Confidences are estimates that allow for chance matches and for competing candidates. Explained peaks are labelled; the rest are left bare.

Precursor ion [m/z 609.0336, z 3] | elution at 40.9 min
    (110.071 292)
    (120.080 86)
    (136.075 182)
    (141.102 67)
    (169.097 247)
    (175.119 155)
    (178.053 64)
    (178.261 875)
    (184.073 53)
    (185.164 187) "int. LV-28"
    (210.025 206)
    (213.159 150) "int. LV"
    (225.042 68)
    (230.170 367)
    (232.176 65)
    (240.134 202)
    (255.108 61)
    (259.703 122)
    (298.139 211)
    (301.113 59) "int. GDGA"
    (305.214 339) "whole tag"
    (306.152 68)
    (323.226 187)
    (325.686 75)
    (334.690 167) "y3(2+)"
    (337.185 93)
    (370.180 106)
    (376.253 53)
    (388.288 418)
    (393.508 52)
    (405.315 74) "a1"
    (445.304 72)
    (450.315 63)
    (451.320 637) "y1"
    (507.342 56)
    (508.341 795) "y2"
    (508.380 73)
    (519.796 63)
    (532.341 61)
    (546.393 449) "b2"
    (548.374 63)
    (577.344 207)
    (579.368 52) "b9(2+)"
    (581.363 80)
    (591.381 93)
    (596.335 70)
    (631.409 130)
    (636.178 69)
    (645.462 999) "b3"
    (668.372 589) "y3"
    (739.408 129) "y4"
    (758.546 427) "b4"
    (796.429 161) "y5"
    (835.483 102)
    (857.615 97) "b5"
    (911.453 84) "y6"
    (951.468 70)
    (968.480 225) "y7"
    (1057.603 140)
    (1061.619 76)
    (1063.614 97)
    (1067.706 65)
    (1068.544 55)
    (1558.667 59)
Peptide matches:
- K[TMTpro]LVIVGDGAC[Carbamidomethyl]GK[TMTpro]	0.95
Mods: a TMTpro tag on K1, carbamidomethylation on C10 and a TMTpro tag on K12 | Monoisotopic mass: 1824.0788 Da | Intensity explained: 48% | Neutral mass: 1824.079 Da | Residues the ladder does not order: K1-L2

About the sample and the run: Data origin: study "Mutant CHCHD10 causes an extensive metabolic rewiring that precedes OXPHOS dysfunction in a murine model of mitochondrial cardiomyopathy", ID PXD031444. The sample was sourced from Mus musculus. Sample details: material: heart. Protease used: trypsin. Precursors were fragmented using HCD; instrument: Orbitrap Fusion Lumos.